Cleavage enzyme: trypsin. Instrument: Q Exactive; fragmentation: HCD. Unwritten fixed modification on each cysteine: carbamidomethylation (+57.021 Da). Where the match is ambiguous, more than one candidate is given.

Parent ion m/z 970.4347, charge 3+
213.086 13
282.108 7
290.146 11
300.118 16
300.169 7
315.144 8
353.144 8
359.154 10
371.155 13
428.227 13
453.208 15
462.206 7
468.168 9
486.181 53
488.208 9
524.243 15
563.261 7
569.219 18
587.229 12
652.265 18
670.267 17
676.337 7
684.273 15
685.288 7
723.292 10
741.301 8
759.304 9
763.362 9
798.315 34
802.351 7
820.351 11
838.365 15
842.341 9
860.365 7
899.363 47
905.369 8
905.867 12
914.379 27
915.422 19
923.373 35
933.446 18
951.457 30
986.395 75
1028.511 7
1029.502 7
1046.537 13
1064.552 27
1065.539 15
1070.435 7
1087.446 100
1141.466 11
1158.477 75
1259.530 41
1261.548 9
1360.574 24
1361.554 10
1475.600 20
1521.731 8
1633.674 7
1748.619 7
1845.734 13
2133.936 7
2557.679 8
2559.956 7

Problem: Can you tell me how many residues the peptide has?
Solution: 26 residues long.

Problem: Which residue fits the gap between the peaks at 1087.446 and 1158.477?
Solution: gap=71.031; residue=alanine (A); residue mass=71.037

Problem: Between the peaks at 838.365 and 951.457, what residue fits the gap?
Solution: Spacing 113.092 -> leucine or isoleucine (L/I), residue mass 113.084.

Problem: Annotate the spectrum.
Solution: PD internal = 213.086 | PDS-H2O internal = 282.108 | y_2 = 290.146 | PDS internal = 300.118 | WL internal = 300.169 | QW internal = 315.144 | b_4-H2O = 359.154 | PDSA internal = 371.155 | QWL internal = 428.227 | y_3 = 453.208 | PDSAD internal = 486.181 | TFQW internal = 563.261 | PDSADT internal = 587.229 | y_5 = 684.273 | y_6 = 798.315 | b_7-H2O = 820.351 | b_7 = 838.365 | y_7 = 899.363 | y_17-H2O²⁺ = 914.379 | y_17²⁺ = 923.373 | b_8-H2O = 933.446 | b_8 = 951.457 | y_8 = 986.395 | b_9-H2O = 1046.537 | b_9 = 1064.552 | y_9-NH3 = 1070.435 | y_9 = 1087.446 | y_10-NH3 = 1141.466 | y_10 = 1158.477 | y_11 = 1259.530 | y_12 = 1360.574 | y_13 = 1475.600 | y_15 = 1633.674 | y_17 = 1845.734

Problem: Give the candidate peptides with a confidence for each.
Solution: {"TSSTFQWLIPDSADTTATSTNCAYDR": "99%"}

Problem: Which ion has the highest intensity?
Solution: At m/z 1087.446: y_9, corresponding to the last 9 residues (TSTNCAYDR), charge 1+.